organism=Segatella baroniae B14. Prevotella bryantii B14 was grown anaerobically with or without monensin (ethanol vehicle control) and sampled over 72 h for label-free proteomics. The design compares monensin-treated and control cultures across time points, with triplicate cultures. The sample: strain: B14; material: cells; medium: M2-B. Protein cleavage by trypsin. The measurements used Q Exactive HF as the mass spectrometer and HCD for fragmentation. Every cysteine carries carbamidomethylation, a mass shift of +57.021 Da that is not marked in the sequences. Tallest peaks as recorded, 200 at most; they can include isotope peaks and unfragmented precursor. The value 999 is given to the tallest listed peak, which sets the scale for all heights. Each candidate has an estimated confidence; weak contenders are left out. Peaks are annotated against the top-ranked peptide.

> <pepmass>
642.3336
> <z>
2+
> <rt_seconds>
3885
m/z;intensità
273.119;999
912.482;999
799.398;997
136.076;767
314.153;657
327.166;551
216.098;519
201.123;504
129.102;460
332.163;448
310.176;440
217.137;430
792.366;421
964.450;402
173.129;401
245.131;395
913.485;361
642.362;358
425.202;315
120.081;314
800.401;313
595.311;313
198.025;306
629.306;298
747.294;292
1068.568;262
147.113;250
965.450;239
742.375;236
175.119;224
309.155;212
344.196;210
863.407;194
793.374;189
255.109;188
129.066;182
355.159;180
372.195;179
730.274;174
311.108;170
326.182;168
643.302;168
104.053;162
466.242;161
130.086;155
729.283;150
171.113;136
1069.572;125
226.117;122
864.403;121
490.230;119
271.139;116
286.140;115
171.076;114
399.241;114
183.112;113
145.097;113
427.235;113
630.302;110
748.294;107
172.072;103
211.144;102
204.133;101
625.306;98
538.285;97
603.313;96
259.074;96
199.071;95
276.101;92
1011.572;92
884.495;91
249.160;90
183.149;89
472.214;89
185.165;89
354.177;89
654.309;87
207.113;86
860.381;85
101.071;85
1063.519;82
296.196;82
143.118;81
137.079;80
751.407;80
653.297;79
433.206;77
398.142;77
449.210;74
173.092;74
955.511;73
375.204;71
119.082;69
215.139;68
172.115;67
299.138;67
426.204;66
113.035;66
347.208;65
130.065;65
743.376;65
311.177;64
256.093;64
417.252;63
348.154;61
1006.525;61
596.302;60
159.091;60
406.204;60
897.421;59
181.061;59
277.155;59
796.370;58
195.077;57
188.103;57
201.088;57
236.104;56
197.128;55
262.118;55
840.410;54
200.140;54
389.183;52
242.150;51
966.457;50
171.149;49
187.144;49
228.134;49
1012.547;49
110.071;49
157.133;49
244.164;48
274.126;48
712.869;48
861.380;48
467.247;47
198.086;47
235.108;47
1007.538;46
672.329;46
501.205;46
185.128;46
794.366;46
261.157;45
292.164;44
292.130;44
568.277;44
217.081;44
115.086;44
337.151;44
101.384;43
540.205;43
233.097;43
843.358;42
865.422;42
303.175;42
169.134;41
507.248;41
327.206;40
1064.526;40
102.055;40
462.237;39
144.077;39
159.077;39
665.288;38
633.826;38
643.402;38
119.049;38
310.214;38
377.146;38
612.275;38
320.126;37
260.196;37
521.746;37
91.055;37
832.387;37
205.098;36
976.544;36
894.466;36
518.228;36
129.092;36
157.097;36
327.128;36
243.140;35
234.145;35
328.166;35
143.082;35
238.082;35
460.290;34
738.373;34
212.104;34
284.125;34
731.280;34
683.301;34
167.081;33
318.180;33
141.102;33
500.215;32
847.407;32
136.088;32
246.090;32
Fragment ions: 120.081 is immonium F | 129.102 is y1-H2O | 130.086 is y1-NH3 | 136.076 is immonium Y | 137.079 is immonium Y isotope | 147.113 is y1 | 188.103 is a2 | 198.086 is b2-H2O | 199.071 is b2-NH3 | 216.098 is b2 | 255.109 is b3-H2O | 256.093 is b3-NH3 | 262.118 is int(GFG) | 271.139 is int(NGV) | 273.119 is b3 | 286.140 is int(GID) | 292.164 is y2-H2O | 310.176 is y2 | 311.177 is y2 isotope | 318.180 is int(IGF) | 354.177 is b4-H2O | 355.159 is b4-NH3 | 375.204 is int(IGFG) | 417.252 is int(VIGF) | 425.202 is y3 | 426.204 is y3 isotope | 433.206 is int(FGID) | 538.285 is y4 | 595.311 is y5 | 633.826 is prec-NH3^2 | 672.329 is b7-NH3 | 742.375 is y6 | 743.376 is y6 isotope | 799.398 is y7 | 800.401 is y7 isotope | 894.466 is y8-H2O | 912.482 is y8 | 913.485 is y8 isotope | 1068.568 is y10 | 1069.572 is y10 isotope
Leading candidate: TNGVIGFGIDYK [secure, 99%]
Modifications: none
Molecular formula: C59H90N14O18
Backbone bonds with an ion: 10 of 11
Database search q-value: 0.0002
Organism: Segatella baroniae